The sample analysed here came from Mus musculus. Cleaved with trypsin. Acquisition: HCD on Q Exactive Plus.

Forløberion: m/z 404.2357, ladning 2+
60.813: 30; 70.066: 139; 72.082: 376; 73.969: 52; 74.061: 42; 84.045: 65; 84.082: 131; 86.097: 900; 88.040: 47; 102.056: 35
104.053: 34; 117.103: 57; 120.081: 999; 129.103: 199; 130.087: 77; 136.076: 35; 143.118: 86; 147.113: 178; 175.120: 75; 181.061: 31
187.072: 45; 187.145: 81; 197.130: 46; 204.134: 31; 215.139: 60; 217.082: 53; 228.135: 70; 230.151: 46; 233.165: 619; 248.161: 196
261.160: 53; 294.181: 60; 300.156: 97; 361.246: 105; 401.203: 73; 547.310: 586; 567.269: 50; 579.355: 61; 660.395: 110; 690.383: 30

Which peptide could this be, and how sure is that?
FIGELTK
Reliability: confident, 99%

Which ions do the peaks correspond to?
{"147.11": "y1", "248.16": "y2", "361.25": "y3", "547.31": "y5", "660.40": "y6", "261.16": "b2", "129.10": "y1-H2O", "130.09": "y1-NH3", "230.15": "y2-H2O", "233.17": "a2", "187.07": "internal GE", "187.15": "internal LT-CO", "197.13": "internal LT-H2O", "215.14": "internal LT", "300.16": "internal IGE", "401.20": "internal GELT", "74.06": "immonium T", "84.05": "immonium E-H2O", "84.08": "immonium K-NH3", "86.10": "immonium L/I", "102.06": "immonium E", "120.08": "immonium F"}

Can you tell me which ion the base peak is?
m/z 120.081 corresponds to immonium F, i.e. the immonium ion of phenylalanine.

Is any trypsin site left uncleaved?
Zero missed sites.

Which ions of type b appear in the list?
b2.

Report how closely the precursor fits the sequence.
Calc. m/z 404.2342, error +3.8 ppm.